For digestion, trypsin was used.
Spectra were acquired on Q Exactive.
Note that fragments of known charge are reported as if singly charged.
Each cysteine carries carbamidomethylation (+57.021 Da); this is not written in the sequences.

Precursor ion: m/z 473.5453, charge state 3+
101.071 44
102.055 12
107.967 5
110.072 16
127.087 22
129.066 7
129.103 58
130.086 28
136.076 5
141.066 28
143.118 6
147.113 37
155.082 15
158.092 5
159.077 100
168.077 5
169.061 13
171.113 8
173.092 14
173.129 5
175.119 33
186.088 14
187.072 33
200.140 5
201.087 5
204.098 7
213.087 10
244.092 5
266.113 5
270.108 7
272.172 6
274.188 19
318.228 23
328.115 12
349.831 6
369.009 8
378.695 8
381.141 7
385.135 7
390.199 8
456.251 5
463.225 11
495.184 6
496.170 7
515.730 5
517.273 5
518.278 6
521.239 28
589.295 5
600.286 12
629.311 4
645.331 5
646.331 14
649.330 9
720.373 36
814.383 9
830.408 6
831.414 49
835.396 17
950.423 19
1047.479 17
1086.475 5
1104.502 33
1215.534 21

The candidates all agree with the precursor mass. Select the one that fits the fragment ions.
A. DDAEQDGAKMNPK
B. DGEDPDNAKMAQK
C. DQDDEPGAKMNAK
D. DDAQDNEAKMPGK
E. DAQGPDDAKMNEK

The peptide is DAQGPDDAKMNEK (E).

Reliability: 99%
Marked peaks: a2+ at 159.077 | y1-H2O+ at 129.103 | imm. Q at 101.071 | y1+ at 147.113 | y6+ at 720.373 | y10+ at 1104.502 | b2+ at 187.072 | y1-NH3+ at 130.086 | y4+ at 521.239 | int(GP-CO) at 127.087 | y11-NH3+ at 1215.534 | y8+ at 950.423 | y9+ at 1047.479 | y7+ at 835.396 | int(GP) at 155.082 | int(QG) at 186.088 | b2-H2O+ at 169.061 | imm. E at 102.055 | int(PDD) at 328.115 | int(PD) at 213.087 | y5+ at 649.330 | y3+ at 390.199 | int(GPD) at 270.108 | int(GPDD) at 385.135 | int(NE) at 244.092 | int(QG-CO) at 158.092 | y9-NH3++ at 515.730 | int(AK) at 200.140